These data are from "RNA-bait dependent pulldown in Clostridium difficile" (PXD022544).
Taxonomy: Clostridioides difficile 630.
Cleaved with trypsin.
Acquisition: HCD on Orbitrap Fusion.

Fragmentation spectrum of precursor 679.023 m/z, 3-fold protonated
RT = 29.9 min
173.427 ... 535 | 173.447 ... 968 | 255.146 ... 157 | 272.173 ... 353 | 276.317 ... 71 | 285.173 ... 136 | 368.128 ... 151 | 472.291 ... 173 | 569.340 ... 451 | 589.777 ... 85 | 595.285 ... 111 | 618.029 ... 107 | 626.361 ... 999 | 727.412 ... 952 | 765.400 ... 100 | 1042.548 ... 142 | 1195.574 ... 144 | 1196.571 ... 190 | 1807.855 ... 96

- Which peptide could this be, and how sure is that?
  M[Oxidation]GYKVGILDSDITGPSIPR - secure

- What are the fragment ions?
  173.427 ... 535 [n/a] | 173.447 ... 968 [n/a] | 255.146 ... 157 [y2-17] | 272.173 ... 353 [y2] | 276.317 ... 71 [n/a] | 285.173 ... 136 [y5^2] | 368.128 ... 151 [b3] | 472.291 ... 173 [y4] | 569.340 ... 451 [y5] | 589.777 ... 85 [b11-17^2] | 595.285 ... 111 [b5] | 618.029 ... 107 [n/a] | 626.361 ... 999 [y6] | 727.412 ... 952 [y7] | 765.400 ... 100 [b7] | 1042.548 ... 142 [y10] | 1195.574 ... 144 [b11] | 1196.571 ... 190 [b11 M+1] | 1807.855 ... 96 [n/a]